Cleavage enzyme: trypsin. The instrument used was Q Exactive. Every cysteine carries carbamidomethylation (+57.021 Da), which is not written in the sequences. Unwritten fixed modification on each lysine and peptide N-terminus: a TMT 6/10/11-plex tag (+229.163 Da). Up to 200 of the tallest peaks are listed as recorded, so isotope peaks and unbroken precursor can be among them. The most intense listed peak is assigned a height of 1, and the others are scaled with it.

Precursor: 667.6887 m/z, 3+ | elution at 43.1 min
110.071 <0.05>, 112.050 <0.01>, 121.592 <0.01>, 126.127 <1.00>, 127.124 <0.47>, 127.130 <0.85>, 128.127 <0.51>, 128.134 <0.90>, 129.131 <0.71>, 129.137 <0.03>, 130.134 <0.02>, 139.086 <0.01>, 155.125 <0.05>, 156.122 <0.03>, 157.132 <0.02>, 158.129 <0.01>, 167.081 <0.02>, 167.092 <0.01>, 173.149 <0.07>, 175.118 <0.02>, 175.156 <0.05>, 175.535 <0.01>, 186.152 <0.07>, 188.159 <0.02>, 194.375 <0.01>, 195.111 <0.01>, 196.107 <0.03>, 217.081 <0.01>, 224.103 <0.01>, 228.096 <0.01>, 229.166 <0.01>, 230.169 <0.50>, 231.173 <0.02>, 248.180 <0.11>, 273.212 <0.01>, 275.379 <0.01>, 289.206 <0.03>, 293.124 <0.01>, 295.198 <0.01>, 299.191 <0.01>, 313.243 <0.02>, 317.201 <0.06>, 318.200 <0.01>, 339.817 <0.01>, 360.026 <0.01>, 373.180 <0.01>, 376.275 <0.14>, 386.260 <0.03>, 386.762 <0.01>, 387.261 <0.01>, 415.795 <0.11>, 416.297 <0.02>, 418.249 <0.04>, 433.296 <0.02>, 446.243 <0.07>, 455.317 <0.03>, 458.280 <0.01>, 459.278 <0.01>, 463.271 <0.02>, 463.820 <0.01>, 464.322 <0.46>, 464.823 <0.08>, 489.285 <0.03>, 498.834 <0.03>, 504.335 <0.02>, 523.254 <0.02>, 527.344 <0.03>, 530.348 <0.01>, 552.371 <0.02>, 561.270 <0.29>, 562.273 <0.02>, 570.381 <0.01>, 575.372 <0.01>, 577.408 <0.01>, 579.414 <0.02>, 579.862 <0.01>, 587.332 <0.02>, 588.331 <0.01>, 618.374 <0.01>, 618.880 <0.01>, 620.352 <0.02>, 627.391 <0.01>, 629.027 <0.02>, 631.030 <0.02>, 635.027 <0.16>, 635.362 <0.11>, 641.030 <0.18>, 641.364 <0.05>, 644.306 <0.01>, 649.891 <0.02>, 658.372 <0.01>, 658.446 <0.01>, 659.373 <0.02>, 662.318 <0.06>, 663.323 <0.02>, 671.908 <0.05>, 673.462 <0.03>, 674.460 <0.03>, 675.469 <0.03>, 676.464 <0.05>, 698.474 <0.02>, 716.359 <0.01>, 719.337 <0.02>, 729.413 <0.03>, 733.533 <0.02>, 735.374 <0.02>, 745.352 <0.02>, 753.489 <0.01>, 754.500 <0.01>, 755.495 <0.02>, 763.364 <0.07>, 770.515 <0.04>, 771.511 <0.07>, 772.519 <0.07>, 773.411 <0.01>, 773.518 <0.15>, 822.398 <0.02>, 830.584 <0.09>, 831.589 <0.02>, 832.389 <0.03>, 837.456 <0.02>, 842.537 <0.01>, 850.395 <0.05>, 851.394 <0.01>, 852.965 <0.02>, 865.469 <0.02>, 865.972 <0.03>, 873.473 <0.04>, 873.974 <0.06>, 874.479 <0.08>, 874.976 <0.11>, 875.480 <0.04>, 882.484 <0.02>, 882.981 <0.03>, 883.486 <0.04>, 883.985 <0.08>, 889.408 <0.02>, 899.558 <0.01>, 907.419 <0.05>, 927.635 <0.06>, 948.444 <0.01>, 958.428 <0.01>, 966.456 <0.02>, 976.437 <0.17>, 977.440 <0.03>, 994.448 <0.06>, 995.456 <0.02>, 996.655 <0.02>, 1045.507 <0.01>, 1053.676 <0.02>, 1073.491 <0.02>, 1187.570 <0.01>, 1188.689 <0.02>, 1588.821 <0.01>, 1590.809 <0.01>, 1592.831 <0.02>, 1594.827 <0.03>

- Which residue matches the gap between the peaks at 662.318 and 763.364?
  The distance between the peaks is 101.046, which fits the residue mass of threonine (T), 101.048.

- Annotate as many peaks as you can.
  376.275 (y1), 733.533 (y2), 830.584 (y3), 415.795 (y3²⁺), 927.635 (y4), 464.322 (y4²⁺), 317.201 (b1), 446.243 (b2), 561.270 (b3), 662.318 (b4), 763.364 (b5), 850.395 (b6), 907.419 (b7), 996.655 (y5-H3PO4), 498.834 (y5-H3PO4²⁺), 1053.676 (y6-H3PO4), 527.344 (y6-H3PO4²⁺), 671.908 (y9-H3PO4²⁺), 729.413 (y10-H3PO4²⁺), 644.306 (b4-H2O), 745.352 (b5-H2O), 832.389 (b6-H2O), 889.408 (b7-H2O), 976.437 (b8-H3PO4), 1073.491 (b9-H3PO4), 289.206 (a1), 418.249 (a2), 735.374 (a5), 822.398 (a6), 635.027 (precursor-H3PO4³⁺), 195.111 (int PP), 217.081 (int DT), 455.317 (int PK), 552.371 (int PPK), 230.169 (whole tag), 126.127 (reporter), 127.124 (reporter), 127.130 (reporter), 128.127 (reporter), 128.134 (reporter), 129.131 (reporter), 129.137 (reporter), 130.134 (reporter), 231.173 (whole tag 13C), 416.297 (y3²⁺ 13C), 464.823 (y4²⁺ 13C), 562.273 (b3 13C), 635.362 (precursor-H3PO4³⁺ 13C), 663.323 (b4 13C), 831.589 (y3 13C), 851.394 (b6 13C), 977.440 (b8-H3PO4 13C)

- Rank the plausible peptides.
  SEDTTSGS[Phospho]PPKK
Confidence: 99%
Next best: none in contention